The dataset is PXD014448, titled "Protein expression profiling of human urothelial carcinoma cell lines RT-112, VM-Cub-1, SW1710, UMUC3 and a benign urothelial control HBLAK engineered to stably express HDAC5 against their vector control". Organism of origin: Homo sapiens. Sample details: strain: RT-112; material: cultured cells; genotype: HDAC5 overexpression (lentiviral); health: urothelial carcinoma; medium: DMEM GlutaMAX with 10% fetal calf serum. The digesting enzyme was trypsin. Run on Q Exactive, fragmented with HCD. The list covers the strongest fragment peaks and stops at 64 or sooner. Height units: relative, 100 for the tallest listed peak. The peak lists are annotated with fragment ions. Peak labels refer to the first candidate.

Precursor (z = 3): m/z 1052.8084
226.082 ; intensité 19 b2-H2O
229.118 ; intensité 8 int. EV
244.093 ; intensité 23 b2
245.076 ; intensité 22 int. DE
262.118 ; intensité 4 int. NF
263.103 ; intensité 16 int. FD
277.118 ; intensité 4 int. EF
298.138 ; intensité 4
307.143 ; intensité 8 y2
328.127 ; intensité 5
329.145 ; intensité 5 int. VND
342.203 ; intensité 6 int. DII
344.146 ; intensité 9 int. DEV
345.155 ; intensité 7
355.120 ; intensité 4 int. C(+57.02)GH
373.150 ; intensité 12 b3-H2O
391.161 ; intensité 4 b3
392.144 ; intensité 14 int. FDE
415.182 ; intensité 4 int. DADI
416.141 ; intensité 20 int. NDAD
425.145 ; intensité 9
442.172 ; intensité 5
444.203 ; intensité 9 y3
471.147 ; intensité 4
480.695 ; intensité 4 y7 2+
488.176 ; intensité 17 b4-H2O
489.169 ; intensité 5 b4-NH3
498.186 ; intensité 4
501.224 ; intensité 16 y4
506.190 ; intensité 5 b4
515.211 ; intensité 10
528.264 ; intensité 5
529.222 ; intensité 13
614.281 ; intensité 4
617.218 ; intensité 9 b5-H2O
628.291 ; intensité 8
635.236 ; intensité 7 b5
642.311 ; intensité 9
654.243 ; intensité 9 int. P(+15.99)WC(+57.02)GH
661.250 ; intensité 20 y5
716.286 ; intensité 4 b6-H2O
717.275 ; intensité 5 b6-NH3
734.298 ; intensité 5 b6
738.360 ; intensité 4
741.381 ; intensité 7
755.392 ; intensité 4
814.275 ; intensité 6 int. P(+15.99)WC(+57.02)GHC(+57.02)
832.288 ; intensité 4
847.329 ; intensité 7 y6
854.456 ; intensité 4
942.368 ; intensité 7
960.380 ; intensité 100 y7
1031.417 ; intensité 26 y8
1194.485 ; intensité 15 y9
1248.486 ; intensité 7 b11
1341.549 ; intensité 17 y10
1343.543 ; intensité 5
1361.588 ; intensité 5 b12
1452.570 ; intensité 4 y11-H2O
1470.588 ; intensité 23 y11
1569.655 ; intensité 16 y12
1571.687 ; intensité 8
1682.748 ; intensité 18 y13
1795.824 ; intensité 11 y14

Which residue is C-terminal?
Lysine, symbol K.

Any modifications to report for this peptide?
Yes, it bears oxidation on P20, carbamidomethylation on C22 and carbamidomethylation on C25.

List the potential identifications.
ENFDEVVNDADIILVEFYAP(+15.99)WC(+57.02)GHC(+57.02)K
Estimated confidence: probable, 90%

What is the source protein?
Protein disulfide-isomerase A4 (PDIA4, P13667), residues 185 to 210.

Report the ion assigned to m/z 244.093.
The signal at m/z 244.093 corresponds to b2, namely the first 2 residues (EN), charge 1+.